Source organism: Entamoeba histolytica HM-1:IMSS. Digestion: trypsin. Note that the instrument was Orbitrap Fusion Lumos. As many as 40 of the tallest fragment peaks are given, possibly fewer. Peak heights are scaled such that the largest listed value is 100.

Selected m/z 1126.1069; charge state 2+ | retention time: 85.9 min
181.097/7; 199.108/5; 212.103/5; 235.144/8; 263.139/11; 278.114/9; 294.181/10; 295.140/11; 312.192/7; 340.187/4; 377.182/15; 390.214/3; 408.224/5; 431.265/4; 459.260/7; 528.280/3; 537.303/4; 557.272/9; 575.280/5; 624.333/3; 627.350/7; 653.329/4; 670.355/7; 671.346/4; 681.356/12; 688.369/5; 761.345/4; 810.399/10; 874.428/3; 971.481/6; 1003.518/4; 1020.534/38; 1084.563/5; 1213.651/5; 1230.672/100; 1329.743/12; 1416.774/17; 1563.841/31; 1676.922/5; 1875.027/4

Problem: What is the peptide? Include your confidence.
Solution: VYNPTIFSVPLPIEGSNYIK (99%)

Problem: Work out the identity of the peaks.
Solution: 1230.67: y_11 | 1020.53: y_9 | 1563.84: y_14 | 1416.77: y_13 | 377.18: b_3 | 681.36: y_6 | 1329.74: y_12 | 263.14: b_2 | 294.18: internal PTI-H2O | 810.40: y_7 | 278.11: internal YN | 557.27: b_5-H2O | 235.14: a_2 | 312.19: internal PTI | 181.10: internal PT-H2O | 459.26: internal PTIF | 670.36: b_6-H2O | 575.28: b_5 | 199.11: internal PT | 212.10: internal NP | 1213.65: b_11-H2O | 1676.92: y_15 | 688.37: b_6 | 1003.52: b_9-H2O | 1875.03: y_17 | 671.35: b_6-NH3 | 537.30: y_4 | 340.19: internal PIE | 624.33: y_5

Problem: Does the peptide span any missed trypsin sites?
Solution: Count: 0.

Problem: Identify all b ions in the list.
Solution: b2, b3, b5 and b6.